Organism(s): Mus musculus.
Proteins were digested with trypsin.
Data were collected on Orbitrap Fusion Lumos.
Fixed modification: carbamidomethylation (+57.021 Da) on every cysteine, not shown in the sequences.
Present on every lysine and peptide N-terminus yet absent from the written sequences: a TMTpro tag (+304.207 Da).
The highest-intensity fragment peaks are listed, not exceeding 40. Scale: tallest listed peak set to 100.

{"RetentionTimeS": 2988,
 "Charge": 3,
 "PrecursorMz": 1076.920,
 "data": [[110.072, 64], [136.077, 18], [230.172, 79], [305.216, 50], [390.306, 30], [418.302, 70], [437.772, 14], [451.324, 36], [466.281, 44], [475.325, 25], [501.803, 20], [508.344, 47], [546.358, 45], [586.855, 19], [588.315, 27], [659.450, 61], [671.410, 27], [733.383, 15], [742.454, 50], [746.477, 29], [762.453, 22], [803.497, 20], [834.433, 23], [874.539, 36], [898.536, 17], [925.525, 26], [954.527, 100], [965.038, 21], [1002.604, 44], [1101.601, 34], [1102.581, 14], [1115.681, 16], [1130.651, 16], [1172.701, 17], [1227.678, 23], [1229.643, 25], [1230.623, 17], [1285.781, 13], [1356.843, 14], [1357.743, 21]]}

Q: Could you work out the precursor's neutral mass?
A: That works out to 3227.738 Da: (m/z − 1.00728) × 3.

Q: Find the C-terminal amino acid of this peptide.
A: Lysine (K)

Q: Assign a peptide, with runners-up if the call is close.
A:
* LGALSGAGALGLASYGAHGAQFPDAYGK 0.99

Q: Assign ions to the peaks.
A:
* 954.527 = y6
* 418.302 = b1
* 110.072 = imm(H)
* 659.450 = b4
* 305.216 = whole tag
* 742.454 = y4
* 508.344 = y2
* 546.358 = b3
* 1002.604 = b9
* 451.324 = y1
* 874.539 = b7
* 1101.601 = y7
* 390.306 = a1
* 746.477 = b5
* 671.410 = y3
* 1229.643 = y8
* 475.325 = b2
* 965.038 = b19++
* 1357.743 = y10
* 803.497 = b6
* 136.077 = imm(Y)
* 1172.701 = b11
* 1115.681 = b10
* 1356.843 = b13
* 1285.781 = b12

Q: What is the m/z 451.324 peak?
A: For m/z 451.324, the assignment is y1: the last residue (K), charge 1+.

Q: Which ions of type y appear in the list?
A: y1, y2, y3, y4, y6, y7, y8 and y10.

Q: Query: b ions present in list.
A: b1, b2, b3, b4, b5, b6, b7, b9, b10, b11, b12, b13 and b19.